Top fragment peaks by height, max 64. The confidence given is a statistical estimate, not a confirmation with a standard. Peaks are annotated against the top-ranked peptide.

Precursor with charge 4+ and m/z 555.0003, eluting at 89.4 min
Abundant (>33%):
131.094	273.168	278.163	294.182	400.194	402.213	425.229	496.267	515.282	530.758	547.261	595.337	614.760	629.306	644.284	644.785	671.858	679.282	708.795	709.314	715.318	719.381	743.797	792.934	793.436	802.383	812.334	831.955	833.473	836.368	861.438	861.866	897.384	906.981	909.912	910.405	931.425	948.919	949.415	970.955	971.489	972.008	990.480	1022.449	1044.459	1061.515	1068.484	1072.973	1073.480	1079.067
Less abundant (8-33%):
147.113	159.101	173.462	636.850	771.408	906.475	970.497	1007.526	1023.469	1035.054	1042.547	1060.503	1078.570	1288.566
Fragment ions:
m/z 147.113: y1
m/z 294.182: y2
m/z 131.094: z1
m/z 278.163: z2
m/z 425.229: z3
m/z 496.267: z4
m/z 595.337: z5
m/z 861.438: z7
m/z 990.480: z8
m/z 644.284: z10²⁺
m/z 836.368: z14²⁺
m/z 909.912: z15²⁺
m/z 715.318: z18³⁺
m/z 400.194: c4
m/z 547.261: c5
m/z 802.383: c8
m/z 931.425: c9
m/z 1068.484: c10
m/z 614.760: c11²⁺
m/z 679.282: c12²⁺
m/z 743.797: c13²⁺
m/z 812.334: c14²⁺
m/z 861.866: c15²⁺
m/z 897.384: c16²⁺
m/z 1044.459: c18²⁺
m/z 644.785: z10²⁺ 13C
Call: GNPNFTPGEHC(cam)EEHVAFFK
Chance of being right: 99%
Molecular formula: C99H137N27O30S
Calculated mass: 2215.9745 Da
Error: -1.1 ppm
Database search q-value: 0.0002
Protein's organism: Mus musculus
Observed mass: 2215.972 Da

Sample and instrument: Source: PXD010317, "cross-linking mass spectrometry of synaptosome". The sample derives from Mus musculus. Conditions of this sample: run type: fraction series; strain: C57BL/6; material: hippocampus; extract: synaptosome fraction; treatment: DSSO cross-linking; fraction: SCX fraction 19. Digestion of the proteins employed trypsin. Tandem mass spectra were obtained on LTQ Orbitrap Elite by means of ETD fragmentation.